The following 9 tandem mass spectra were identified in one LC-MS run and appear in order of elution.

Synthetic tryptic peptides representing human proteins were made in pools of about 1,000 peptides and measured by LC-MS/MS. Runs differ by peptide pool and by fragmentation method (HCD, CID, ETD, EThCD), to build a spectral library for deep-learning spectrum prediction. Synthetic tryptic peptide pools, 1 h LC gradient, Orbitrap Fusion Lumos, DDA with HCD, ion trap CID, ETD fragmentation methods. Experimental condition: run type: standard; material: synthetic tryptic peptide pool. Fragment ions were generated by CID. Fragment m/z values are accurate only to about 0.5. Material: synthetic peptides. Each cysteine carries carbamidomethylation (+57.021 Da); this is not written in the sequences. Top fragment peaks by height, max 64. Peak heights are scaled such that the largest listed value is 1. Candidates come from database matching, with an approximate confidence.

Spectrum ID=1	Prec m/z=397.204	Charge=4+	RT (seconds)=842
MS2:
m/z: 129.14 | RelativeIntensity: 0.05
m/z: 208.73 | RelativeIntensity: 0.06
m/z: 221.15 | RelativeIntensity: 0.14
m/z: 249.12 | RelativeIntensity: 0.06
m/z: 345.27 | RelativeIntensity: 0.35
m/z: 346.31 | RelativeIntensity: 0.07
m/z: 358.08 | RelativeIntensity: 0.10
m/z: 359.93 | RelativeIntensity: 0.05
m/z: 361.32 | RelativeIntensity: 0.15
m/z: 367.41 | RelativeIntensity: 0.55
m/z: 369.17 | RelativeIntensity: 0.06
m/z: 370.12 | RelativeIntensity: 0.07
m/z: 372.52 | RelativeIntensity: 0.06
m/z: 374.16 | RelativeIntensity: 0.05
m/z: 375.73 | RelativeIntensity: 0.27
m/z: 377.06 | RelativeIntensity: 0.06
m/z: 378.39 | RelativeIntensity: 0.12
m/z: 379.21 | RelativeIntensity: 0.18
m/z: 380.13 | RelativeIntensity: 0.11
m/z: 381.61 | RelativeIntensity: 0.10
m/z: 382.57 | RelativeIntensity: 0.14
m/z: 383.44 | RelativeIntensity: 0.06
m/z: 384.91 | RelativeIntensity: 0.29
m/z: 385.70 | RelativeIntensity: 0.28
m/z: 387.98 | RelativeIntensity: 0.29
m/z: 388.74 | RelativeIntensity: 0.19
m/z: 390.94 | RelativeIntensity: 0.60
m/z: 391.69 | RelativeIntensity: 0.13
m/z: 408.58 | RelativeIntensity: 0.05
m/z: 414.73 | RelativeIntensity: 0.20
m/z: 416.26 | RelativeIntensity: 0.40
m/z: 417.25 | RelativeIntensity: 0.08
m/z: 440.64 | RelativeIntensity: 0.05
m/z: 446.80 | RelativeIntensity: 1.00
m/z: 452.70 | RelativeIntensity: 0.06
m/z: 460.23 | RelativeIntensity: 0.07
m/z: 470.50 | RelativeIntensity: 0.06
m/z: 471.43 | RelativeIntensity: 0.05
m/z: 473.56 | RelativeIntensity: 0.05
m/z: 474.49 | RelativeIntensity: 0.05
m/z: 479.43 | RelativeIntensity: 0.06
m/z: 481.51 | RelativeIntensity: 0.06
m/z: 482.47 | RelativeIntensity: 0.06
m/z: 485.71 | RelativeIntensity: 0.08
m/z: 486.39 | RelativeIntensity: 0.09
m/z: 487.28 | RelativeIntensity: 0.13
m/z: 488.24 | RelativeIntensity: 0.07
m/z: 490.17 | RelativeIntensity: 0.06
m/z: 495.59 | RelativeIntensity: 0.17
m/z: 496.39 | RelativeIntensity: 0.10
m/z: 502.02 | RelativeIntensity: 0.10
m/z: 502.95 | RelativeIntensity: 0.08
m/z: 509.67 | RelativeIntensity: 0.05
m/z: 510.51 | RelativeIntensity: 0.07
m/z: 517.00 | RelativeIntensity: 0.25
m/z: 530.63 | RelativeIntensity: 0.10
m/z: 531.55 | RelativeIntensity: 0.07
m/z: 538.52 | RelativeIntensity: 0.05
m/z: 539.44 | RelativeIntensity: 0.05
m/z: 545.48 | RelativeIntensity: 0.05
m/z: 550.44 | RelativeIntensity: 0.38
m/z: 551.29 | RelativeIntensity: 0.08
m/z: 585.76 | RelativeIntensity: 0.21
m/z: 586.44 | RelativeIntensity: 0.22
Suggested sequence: RSNSLHM[Oxidation]QEAAGIR
Confidence: 0.95
Order not fixed by the main ion series: R1-N3, S4-Q8, G12-R14
Identified fragments:
  129.14 a1
  345.27 y3
  358.08 b3
  367.41 b9+++
  390.94 b10+++
  416.26 y4
  417.25 y4 13C
  485.71 b8++
  487.28 y5
  550.44 b9++
  585.76 b10++

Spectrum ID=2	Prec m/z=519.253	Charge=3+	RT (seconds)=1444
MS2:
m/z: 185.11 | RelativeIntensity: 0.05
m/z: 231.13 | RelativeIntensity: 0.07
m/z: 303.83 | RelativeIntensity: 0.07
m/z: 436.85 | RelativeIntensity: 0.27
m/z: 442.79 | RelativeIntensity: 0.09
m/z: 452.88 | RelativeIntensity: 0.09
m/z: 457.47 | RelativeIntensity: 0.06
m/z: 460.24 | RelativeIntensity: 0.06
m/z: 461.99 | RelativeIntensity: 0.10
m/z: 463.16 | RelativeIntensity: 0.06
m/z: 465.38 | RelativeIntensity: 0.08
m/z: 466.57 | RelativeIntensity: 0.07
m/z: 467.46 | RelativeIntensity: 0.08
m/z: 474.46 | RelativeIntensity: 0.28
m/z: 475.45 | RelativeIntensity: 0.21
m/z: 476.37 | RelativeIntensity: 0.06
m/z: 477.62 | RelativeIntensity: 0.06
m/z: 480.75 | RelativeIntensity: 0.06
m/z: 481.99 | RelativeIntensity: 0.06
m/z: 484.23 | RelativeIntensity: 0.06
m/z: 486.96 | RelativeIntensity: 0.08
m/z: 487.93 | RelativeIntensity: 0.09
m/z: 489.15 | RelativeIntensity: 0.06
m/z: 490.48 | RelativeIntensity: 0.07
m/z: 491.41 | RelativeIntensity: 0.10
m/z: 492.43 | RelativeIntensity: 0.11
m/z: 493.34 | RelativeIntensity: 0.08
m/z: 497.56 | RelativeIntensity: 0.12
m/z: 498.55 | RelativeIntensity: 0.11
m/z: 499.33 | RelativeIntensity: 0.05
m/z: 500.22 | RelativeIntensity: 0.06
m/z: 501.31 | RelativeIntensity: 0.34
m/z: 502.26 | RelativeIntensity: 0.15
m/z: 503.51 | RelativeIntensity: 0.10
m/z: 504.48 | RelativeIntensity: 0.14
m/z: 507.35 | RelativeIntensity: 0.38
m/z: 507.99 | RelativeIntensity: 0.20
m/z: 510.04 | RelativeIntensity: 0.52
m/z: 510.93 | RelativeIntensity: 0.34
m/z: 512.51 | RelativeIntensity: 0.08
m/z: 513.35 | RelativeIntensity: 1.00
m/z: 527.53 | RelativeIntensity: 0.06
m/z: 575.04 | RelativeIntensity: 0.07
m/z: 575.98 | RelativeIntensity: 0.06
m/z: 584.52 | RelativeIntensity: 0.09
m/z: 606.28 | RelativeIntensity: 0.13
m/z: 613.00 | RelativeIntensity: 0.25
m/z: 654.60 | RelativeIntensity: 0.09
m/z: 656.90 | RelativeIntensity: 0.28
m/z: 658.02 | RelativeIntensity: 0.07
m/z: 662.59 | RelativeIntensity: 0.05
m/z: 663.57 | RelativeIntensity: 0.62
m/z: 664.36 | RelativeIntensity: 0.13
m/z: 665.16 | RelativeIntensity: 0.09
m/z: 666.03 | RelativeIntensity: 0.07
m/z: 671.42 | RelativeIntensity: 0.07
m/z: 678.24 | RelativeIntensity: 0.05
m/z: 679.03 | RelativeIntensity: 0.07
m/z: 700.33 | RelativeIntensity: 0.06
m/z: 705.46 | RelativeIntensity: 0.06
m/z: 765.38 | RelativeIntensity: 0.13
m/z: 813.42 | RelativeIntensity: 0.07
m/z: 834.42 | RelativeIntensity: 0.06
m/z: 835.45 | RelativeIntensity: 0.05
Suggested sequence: DDTGNYKGVLM[Oxidation]AQK
Confidence: 0.99
Order not fixed by the main ion series: Y6-V9, L10-K14
Identified fragments:
  231.13 b2
  442.79 y12+++
  513.35 precursor-H2O+++
  527.53 y9++
  584.52 y10++
  606.28 y5
  613.00 y11++
  663.57 y12++

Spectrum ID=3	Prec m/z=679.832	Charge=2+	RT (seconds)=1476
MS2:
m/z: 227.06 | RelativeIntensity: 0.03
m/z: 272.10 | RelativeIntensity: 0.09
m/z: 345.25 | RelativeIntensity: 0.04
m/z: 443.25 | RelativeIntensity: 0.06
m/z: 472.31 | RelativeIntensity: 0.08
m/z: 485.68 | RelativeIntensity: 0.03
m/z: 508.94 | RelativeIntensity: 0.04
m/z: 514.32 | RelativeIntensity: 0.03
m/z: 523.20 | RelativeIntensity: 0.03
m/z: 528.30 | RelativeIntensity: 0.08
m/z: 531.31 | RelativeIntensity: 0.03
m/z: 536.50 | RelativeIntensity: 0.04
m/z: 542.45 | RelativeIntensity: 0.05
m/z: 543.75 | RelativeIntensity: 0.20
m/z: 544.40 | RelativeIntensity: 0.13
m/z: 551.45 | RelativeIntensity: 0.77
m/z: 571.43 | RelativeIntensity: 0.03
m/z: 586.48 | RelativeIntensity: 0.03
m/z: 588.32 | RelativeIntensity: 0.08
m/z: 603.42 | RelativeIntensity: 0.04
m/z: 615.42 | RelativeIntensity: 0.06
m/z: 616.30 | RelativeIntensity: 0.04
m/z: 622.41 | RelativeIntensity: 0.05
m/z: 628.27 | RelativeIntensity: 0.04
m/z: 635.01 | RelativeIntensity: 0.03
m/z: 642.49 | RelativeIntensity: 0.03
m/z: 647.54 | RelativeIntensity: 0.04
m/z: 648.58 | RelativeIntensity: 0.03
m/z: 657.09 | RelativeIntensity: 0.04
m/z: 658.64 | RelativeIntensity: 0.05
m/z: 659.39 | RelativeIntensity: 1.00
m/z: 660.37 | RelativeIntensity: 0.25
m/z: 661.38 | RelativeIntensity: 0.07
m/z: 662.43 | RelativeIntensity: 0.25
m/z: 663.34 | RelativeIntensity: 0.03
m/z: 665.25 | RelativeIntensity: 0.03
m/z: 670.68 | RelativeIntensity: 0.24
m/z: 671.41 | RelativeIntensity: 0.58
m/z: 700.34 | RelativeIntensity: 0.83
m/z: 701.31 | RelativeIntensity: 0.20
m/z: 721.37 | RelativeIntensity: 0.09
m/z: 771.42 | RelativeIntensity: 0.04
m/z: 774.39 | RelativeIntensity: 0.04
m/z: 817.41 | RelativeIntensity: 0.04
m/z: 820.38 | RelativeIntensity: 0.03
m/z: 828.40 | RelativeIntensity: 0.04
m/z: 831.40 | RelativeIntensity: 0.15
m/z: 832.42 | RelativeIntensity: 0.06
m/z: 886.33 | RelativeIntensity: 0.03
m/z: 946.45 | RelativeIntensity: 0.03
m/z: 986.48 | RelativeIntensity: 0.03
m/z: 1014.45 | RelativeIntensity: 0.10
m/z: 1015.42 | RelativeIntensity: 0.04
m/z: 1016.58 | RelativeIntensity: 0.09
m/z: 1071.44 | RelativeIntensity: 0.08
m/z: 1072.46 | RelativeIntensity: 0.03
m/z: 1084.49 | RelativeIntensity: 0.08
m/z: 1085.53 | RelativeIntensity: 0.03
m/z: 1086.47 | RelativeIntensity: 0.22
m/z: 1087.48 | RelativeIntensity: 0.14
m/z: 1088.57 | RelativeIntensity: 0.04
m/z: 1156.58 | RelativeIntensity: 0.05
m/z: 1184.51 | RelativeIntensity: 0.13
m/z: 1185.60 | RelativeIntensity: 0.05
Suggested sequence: GAEGGRGDAGWGLR
Confidence: 0.99
Order not fixed by the main ion series: G1-E3, G4-R6
Identified fragments:
  345.25 y3
  514.32 y4-NH3
  528.30 b6
  531.31 y4
  551.45 y11++
  588.32 y5
  659.39 y6
  660.37 y6 13C
  670.68 precursor-H2O++
  700.34 b8
  701.31 b8 13C
  771.42 b9
  774.39 y7
  828.40 b10
  831.40 y8
  832.42 y8 13C
  986.48 a11
  1014.45 b11
  1015.42 b11 13C
  1071.44 b12
  1072.46 b12 13C
  1084.49 y11-NH3
  1085.53 y11-NH3 13C
  1156.58 a13
  1184.51 b13
  1185.60 b13 13C

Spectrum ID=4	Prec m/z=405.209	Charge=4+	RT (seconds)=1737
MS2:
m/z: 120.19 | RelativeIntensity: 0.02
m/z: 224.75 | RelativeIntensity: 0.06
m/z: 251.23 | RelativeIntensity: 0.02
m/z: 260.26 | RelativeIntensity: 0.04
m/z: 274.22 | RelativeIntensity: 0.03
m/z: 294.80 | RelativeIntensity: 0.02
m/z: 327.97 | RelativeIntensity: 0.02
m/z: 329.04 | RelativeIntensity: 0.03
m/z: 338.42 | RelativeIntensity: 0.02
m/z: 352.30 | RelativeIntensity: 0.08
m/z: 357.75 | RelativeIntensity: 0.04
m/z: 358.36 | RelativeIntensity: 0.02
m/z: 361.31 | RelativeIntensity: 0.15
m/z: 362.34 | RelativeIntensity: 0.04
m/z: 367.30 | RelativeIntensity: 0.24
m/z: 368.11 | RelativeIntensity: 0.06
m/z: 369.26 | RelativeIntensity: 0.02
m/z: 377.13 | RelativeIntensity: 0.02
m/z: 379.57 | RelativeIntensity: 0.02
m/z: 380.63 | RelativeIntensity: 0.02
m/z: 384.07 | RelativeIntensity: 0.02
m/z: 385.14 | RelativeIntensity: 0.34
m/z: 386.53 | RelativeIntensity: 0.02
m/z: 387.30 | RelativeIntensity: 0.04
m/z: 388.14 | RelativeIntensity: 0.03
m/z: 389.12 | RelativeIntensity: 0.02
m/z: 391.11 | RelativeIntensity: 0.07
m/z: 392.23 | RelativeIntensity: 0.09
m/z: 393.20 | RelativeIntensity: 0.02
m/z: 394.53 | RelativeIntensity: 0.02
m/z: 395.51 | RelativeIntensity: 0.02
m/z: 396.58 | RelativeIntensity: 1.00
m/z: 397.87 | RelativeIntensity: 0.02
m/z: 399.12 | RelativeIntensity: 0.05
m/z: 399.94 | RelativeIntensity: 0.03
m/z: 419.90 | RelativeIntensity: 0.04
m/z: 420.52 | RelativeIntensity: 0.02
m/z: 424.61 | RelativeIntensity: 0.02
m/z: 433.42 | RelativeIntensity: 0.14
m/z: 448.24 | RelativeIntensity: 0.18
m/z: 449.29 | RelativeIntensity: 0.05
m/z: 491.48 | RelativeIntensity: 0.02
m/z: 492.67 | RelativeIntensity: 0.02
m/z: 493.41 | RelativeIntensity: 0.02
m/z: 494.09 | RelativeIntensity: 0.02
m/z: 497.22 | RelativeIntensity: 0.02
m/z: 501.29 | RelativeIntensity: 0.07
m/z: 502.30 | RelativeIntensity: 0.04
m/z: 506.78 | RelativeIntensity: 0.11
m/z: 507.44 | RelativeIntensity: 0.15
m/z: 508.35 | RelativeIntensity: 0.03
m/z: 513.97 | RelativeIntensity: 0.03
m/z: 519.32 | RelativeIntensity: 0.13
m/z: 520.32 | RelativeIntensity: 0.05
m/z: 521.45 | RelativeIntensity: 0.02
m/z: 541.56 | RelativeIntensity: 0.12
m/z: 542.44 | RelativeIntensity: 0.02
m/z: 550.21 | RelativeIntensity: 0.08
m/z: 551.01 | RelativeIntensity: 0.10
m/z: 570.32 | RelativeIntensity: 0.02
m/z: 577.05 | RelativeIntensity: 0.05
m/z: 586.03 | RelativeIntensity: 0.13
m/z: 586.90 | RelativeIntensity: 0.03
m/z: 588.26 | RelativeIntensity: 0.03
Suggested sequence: KGIHEWNFSASSVR
Confidence: 0.99
Order not fixed by the main ion series: K1-N7, V13-R14
Identified fragments:
  120.19 Imm-F
  274.22 y2
  361.31 y3
  362.34 y3 13C
  367.30 b9+++ or b6-H2O++
  385.14 b10-H2O+++
  433.42 b7++
  448.24 y4
  449.29 y4 13C
  501.29 y5-H2O
  506.78 b8++
  519.32 y5
  520.32 y5 13C
  541.56 b9-H2O++
  586.03 b10++

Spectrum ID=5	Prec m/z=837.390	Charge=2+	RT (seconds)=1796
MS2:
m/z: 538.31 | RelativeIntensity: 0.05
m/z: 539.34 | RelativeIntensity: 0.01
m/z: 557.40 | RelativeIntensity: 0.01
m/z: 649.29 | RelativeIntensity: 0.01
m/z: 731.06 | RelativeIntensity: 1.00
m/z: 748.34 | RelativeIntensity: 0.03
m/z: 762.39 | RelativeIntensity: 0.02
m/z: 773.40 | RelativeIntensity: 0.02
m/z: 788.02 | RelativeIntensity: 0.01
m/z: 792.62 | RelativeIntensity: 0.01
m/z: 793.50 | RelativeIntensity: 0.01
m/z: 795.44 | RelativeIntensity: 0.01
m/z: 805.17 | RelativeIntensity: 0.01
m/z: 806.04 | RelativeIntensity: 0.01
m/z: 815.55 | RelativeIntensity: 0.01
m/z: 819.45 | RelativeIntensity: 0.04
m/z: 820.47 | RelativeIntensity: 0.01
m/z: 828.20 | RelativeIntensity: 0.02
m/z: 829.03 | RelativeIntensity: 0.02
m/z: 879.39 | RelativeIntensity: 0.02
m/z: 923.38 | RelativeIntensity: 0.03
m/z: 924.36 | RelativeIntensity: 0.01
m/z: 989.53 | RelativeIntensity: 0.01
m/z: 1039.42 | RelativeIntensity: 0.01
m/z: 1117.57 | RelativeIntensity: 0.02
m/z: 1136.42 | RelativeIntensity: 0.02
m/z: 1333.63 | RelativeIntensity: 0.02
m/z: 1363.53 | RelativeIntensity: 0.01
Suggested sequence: VNPPVQCPEDPYMK
Confidence: 0.90
Order not fixed by the main ion series: V1-N2, P3-D10, P11-K14
Identified fragments:
  538.31 y4
  539.34 y4 13C
  731.06 y12++

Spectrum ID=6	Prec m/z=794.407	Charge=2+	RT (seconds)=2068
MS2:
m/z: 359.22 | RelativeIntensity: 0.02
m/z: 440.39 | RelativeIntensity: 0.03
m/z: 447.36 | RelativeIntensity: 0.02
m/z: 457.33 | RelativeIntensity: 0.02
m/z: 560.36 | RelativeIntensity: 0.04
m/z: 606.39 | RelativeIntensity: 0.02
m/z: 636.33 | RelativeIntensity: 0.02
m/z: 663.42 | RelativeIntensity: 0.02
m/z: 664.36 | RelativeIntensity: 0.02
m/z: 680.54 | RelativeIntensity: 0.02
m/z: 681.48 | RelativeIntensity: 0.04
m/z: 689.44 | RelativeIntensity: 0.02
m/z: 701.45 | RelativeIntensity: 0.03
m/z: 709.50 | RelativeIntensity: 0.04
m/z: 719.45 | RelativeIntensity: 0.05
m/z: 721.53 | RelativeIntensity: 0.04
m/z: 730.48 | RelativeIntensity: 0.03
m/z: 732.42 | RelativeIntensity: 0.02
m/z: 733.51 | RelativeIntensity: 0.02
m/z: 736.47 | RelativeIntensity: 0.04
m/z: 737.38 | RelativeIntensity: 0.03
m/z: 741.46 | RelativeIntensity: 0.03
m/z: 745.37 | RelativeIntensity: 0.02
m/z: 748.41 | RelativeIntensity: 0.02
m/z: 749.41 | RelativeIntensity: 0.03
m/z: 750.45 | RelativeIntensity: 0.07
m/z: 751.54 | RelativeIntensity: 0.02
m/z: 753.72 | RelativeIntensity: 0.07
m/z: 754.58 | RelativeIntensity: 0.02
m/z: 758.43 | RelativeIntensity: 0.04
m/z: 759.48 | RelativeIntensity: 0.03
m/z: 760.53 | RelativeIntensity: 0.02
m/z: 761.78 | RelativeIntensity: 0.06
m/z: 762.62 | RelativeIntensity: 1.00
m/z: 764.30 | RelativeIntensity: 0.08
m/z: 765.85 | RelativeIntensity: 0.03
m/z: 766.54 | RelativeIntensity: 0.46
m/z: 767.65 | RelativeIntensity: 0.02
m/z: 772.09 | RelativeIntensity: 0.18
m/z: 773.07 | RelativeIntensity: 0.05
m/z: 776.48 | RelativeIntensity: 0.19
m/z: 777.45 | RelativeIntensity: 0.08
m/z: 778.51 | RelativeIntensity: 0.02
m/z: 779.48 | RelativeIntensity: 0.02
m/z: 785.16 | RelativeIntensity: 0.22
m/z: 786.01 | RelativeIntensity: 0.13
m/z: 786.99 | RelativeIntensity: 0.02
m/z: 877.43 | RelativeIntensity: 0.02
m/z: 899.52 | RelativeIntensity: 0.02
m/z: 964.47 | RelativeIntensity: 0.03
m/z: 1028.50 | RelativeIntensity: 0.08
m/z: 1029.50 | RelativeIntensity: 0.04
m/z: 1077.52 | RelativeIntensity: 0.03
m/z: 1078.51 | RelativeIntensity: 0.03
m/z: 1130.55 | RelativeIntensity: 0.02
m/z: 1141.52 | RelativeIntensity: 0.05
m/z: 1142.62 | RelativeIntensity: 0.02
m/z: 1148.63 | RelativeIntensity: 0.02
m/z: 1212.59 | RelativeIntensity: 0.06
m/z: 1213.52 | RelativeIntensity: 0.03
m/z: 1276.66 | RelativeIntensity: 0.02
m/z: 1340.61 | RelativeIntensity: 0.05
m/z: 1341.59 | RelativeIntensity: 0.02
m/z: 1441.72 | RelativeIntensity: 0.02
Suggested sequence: [Gln->pyro-Glu]-QLREM[Oxidation]ELELAQTK
Confidence: 0.99
Order not fixed by the main ion series: Q1-E8
Identified fragments:
  359.22 y3-NH3
  447.36 y4
  560.36 y5
  785.16 precursor-H2O++
  1028.50 b8
  1029.50 b8 13C
  1141.52 b9
  1142.62 b9 13C
  1212.59 b10
  1213.52 b10 13C
  1340.61 b11
  1341.59 b11 13C
  1441.72 b12

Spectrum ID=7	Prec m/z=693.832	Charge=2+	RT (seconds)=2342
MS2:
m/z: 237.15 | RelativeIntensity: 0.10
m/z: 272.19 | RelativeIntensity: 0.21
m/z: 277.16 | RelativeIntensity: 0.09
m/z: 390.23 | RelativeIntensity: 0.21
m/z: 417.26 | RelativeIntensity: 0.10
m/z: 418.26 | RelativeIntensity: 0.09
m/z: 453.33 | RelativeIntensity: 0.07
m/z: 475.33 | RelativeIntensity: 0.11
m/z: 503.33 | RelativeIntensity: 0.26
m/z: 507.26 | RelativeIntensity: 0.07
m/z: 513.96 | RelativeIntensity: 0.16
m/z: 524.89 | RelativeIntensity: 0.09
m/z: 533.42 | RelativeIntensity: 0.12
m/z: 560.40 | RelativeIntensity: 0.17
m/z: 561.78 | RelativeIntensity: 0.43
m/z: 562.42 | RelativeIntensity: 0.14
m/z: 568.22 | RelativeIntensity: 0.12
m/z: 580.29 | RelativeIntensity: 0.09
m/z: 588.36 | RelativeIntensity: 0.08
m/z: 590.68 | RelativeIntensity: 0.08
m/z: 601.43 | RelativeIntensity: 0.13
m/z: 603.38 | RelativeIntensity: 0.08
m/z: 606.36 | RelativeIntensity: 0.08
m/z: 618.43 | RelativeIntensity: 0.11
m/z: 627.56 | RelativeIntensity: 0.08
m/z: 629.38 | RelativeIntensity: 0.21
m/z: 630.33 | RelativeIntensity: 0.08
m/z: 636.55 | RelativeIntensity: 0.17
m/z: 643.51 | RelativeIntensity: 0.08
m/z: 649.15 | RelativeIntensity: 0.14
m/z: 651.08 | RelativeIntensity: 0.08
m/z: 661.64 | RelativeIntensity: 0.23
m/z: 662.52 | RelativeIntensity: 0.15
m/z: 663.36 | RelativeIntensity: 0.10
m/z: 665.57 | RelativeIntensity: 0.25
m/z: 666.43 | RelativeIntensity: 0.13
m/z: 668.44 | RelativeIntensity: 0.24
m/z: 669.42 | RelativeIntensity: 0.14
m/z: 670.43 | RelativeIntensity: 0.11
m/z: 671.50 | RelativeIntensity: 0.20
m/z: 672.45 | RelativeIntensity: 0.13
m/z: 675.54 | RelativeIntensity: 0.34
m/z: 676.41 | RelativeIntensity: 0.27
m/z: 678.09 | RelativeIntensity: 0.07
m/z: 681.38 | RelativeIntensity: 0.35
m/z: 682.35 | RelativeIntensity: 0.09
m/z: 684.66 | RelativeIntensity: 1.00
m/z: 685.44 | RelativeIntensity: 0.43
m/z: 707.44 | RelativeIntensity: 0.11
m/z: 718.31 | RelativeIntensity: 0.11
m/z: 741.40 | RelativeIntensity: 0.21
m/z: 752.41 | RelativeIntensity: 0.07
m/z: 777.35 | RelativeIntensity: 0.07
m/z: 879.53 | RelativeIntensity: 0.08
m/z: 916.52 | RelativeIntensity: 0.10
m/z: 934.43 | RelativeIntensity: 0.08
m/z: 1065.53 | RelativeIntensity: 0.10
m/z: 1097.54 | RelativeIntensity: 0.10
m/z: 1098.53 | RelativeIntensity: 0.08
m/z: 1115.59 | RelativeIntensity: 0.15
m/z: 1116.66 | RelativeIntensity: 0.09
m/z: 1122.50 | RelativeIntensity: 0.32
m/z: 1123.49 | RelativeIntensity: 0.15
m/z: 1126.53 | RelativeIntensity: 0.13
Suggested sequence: TYGPSSLLDYDR
Confidence: 0.99
Order not fixed by the main ion series: P4-L7, D11-R12
Identified fragments:
  237.15 a2
  272.19 y2-H2O
  453.33 y3
  533.42 y9++
  561.78 y10++
  568.22 y4
  643.51 y11++
  681.38 y5
  682.35 y5 13C
  684.66 precursor-H2O++
  777.35 y6-NH3
  916.52 b9-H2O
  934.43 b9
  1065.53 y9
  1097.54 b10
  1098.53 b10 13C
  1122.50 y10
  1123.49 y10 13C

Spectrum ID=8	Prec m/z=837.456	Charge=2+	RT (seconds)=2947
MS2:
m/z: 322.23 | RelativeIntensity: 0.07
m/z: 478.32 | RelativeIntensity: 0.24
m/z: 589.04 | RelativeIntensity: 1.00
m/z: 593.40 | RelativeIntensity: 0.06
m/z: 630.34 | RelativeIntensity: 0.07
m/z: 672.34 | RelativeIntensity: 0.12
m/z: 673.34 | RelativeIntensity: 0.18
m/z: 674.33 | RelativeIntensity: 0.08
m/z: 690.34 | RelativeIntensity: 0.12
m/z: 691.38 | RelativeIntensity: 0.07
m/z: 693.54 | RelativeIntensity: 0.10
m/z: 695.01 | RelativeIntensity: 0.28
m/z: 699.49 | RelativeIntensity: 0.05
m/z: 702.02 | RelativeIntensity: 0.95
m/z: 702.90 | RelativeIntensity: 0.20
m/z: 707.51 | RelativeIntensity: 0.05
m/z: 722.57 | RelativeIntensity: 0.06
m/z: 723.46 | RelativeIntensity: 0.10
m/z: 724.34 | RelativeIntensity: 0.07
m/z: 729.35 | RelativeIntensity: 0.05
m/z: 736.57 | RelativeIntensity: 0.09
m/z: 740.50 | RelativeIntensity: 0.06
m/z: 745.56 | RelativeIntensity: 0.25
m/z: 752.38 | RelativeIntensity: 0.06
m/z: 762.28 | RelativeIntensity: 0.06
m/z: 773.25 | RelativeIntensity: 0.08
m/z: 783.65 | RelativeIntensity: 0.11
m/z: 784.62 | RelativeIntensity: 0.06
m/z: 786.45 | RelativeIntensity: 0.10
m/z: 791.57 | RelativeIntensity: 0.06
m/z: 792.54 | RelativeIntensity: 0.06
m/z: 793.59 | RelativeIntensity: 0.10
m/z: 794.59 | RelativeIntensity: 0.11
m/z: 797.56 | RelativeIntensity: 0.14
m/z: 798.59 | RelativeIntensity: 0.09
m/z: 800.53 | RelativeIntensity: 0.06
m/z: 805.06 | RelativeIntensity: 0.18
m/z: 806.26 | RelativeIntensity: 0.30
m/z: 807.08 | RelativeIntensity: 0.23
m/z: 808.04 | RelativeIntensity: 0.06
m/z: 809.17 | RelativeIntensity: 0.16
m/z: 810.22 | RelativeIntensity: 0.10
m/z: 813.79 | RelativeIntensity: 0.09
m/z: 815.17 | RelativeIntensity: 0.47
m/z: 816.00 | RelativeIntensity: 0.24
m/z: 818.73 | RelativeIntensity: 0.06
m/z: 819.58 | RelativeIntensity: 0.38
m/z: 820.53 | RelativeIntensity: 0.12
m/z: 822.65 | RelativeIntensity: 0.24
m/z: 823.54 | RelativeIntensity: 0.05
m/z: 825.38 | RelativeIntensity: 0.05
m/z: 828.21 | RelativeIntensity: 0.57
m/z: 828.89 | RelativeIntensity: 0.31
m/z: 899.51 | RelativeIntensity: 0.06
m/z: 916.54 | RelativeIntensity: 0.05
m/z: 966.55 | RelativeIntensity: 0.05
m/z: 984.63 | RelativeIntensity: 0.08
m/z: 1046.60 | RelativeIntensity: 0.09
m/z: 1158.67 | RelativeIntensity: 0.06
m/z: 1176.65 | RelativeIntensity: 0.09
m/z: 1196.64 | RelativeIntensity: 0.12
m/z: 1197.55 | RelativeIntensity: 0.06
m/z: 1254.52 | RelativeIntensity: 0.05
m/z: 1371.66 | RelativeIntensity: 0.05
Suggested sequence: SPTPDLFLLPDRFR
Confidence: 0.99
Order not fixed by the main ion series: S1-P2, P4-D5, L6-F7, P10-D11, F13-R14
Identified fragments:
  322.23 y2
  478.32 y3
  589.04 y9++
  672.34 y5-H2O
  673.34 y5-NH3
  674.33 y5-NH3 13C
  690.34 y5
  695.01 y11++
  736.57 y12-H2O++
  740.50 b7-H2O
  745.56 y12++
  786.45 y6-NH3
  828.21 precursor-H2O++
  899.51 y7-NH3
  916.54 y7
  966.55 b9-H2O
  984.63 b9
  1046.60 y8-NH3
  1158.67 y9-H2O
  1176.65 y9
  1196.64 b11
  1197.55 b11 13C
  1371.66 y11-NH3

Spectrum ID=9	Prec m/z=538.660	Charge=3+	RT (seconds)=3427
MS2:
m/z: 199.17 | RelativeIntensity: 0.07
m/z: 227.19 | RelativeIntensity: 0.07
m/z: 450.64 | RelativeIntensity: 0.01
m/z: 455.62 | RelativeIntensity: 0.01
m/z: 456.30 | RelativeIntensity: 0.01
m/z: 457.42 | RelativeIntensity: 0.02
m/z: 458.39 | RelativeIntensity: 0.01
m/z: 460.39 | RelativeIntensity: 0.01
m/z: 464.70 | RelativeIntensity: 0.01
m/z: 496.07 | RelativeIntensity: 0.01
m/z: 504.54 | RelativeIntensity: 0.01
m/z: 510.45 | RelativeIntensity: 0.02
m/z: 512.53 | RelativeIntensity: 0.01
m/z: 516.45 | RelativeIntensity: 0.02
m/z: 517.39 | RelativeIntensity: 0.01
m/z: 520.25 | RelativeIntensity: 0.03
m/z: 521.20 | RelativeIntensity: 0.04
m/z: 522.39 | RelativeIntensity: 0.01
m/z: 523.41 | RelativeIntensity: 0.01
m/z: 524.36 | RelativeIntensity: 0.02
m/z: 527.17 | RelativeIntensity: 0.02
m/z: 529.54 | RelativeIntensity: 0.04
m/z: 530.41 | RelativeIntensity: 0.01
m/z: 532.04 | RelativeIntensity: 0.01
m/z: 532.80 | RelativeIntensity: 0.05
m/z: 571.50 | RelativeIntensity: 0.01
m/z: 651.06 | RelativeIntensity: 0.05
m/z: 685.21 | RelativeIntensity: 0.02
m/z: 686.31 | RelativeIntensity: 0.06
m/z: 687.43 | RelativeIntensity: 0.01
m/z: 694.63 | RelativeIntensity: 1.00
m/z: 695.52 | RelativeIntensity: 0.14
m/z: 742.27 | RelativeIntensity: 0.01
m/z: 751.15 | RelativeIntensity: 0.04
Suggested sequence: LISPRDFVDLVLVK
Confidence: 0.99
Order not fixed by the main ion series: P4-K14
Identified fragments:
  199.17 a2
  227.19 b2
  532.80 precursor-H2O+++
  651.06 y11++
  694.63 y12++
  751.15 y13++